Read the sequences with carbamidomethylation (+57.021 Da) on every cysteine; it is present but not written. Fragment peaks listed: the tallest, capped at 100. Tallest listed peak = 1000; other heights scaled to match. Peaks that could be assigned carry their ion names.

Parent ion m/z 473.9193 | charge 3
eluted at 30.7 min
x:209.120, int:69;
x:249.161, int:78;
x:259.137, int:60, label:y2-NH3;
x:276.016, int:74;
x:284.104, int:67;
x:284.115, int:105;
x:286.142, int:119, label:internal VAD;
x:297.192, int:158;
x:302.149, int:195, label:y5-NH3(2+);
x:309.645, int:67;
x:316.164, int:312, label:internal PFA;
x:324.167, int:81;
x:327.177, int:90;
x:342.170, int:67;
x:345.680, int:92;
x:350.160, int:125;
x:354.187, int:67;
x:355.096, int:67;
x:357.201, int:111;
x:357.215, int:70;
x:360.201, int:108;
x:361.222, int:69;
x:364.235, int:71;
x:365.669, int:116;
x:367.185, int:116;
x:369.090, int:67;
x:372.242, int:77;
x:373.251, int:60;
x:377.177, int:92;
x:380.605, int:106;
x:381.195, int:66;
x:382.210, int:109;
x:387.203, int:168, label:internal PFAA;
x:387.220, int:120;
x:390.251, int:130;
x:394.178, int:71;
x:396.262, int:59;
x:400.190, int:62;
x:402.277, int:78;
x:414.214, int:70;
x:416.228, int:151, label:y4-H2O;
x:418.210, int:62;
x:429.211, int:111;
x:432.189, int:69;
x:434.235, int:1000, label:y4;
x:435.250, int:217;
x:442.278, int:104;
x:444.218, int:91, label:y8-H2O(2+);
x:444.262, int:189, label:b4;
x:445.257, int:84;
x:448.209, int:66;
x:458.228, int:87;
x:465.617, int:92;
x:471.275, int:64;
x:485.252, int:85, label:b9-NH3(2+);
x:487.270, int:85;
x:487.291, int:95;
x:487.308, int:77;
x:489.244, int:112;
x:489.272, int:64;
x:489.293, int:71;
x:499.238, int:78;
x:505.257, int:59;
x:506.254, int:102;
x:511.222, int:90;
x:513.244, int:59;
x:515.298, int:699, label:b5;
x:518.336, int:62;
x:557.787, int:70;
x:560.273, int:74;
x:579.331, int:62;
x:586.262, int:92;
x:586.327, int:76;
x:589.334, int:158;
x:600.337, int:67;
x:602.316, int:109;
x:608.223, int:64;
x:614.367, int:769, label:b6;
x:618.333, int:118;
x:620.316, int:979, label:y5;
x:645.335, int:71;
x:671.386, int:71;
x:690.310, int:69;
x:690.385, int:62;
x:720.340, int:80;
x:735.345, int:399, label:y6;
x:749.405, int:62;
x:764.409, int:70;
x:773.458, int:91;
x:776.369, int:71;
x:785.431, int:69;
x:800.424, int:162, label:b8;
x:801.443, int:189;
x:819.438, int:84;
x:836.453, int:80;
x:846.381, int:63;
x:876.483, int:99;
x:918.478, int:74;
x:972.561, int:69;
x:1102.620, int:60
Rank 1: KPFAAVADWGTTR
Conf.: confident, 99%
Other candidates: none close
Mods: none
Molecular formula: C65H98N18O18
Calculated monoisotopic mass: 1418.7306 Da
Bonds covered: 6 of 12
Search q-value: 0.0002
Source protein: DgoK, 2-dehydro-3-deoxygalactonokinase (dgoK, Q579F6)
Precursor neutral mass: 1418.736 Da
Stretches of unproven order: K1-A4, G10-R13

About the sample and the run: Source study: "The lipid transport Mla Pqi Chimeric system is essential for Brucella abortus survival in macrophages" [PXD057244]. Organism: Brucella abortus. Experimental condition: material: cell lysate; extract: Strep-tag affinity pull-down of MpcA (MagStrep XT beads). Peptides were generated by digestion with trypsin. Instrument: timsTOF Pro.